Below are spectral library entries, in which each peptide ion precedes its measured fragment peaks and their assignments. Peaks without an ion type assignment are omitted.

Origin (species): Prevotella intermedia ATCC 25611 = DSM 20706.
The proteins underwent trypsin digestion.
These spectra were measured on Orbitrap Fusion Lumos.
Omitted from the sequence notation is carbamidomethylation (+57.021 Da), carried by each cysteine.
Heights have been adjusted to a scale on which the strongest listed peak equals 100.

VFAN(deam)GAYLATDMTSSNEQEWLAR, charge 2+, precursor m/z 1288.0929
120.080 12 immonium F
136.075 14 immonium Y
175.119 15 y1
219.149 22 a2
235.108 9 internal AY
244.093 27 internal NE
246.156 22 y2
247.144 25 b2
277.155 8 internal YL
315.129 11 internal AN(deam)GA
318.181 12 b3
348.192 8 internal AYL
359.240 22 y3
407.157 17 internal N(deam)GAY
429.215 12 internal EWL
490.231 9 b5
545.320 38 y4
561.265 11 b6
674.362 10 y5
724.331 8 b7
802.419 24 y6
837.413 10 b8
931.456 7 y7
1045.505 14 y8
1132.538 33 y9
1219.570 54 y10
1320.614 50 y11
1433.649 7 y12-H2O
1451.658 73 y12
1566.682 51 y13
1667.732 85 y14
1720.754 15 y15-H2O
1738.769 100 y15
1851.852 51 y16
Conf.: 98%

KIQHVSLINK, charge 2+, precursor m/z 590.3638
86.096 22 immonium L/I
101.071 7 immonium Q
101.107 7 a1
110.071 7 immonium H
129.102 100 y1-H2O
130.086 13 y1-NH3
147.113 42 y1
242.186 10 b2
244.129 23 y2-NH3
261.156 74 y2
347.206 9 b6²⁺
352.234 9 b3-H2O
370.246 9 b3
374.240 12 y3
394.742 7 b7-H2O²⁺
403.749 7 b7²⁺
460.290 7 b8²⁺
460.769 22 y8-H2O²⁺
507.305 12 b4
517.313 6 b9²⁺
526.318 8 y9²⁺
574.357 26 y5
581.854 10 prec-NH3²⁺
582.354 14 prec-NH3²⁺ 13C
606.373 17 b5
673.425 19 y6
693.403 8 b6
788.476 13 b7-H2O
806.489 29 b7
810.484 26 y7
919.574 29 b8
921.511 7 y8-NH3
922.518 8 y8-NH3 13C
938.544 23 y8
1033.621 11 b9
1051.626 10 y9
Conf.: 99%